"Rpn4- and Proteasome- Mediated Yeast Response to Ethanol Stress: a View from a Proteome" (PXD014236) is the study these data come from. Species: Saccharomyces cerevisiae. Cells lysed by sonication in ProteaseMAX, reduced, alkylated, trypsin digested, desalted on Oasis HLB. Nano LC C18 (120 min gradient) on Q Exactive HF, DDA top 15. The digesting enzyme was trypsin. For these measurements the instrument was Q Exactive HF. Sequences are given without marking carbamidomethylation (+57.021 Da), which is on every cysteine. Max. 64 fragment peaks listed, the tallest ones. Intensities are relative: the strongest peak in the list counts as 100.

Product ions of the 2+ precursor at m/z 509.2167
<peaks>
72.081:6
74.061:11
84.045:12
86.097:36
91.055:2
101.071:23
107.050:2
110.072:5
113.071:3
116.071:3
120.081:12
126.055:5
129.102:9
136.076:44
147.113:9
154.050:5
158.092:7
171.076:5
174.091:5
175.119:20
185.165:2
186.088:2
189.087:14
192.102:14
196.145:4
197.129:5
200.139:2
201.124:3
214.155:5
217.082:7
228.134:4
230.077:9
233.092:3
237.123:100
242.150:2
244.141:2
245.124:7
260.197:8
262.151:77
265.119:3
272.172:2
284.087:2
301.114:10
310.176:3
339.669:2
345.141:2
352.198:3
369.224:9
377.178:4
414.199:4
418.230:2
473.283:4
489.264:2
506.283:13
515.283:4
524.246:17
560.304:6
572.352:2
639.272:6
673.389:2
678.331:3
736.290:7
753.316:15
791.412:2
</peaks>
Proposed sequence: TYNDFDSR
How sure: high, 99%
Monoisotopic mass: 1016.4199 Da
Mass error: -1.1 ppm
Intensity explained: 55%
Bond coverage: 6 of 7
Source protein: Magnesium-activated aldehyde dehydrogenase, cytosolic (ALD6, P54115)
Taxon: Saccharomyces cerevisiae
Neutral mass: 1016.419 Da
Peptide ends: one end was not made by the enzyme
Explained peaks: 74.06 = a1; 120.08 = imm(F); 136.08 = imm(Y); 158.09 = y1-NH3; 175.12 = y1; 230.08 = int(ND); 237.12 = a2; 244.14 = y2-H2O; 245.12 = y2-NH3; 262.15 = y2; 265.12 = b2; 377.18 = y3; 524.25 = y4; 639.27 = y5; 736.29 = y6-NH3; 753.32 = y6